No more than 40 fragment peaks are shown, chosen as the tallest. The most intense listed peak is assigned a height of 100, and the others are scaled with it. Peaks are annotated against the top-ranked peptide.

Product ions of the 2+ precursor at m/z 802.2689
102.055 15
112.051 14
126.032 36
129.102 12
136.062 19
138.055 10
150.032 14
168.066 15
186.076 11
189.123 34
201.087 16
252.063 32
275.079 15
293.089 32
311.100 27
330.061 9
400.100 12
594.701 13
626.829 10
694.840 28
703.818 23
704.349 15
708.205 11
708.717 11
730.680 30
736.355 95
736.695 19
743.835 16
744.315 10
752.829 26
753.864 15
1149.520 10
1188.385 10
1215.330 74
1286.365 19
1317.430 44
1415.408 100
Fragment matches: y2 +VA 189.123 | b10 1215.330 | b11 +A 1286.365 | b12 +E 1415.408 | b12++ 708.205 | b11-H3PO4 1188.385 | b11-H3PO4++ 594.701 | b12-H3PO4 1317.430 | E immonium 102.055
Likeliest peptide: NKS[Phospho]DDDDDDDAEVA
Probability correct: 60%
Measured neutral mass: 1602.523 Da

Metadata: In terms of species, the sample is from Exaiptasia diaphana. Urea lysis, FASP trypsin/Lys-C digestion, high pH reversed-phase fractionation, TiO2 phosphopeptide enrichment, nanoLC on C18 with Q Exactive HF (DDA) or Orbitrap Fusion Lumos (DIA). The sample: material: whole anemones; extract: TiO2 phosphopeptide enrichment after high pH fractionation. Digestion: trypsin. Note that fragments of known charge are reported as if singly charged.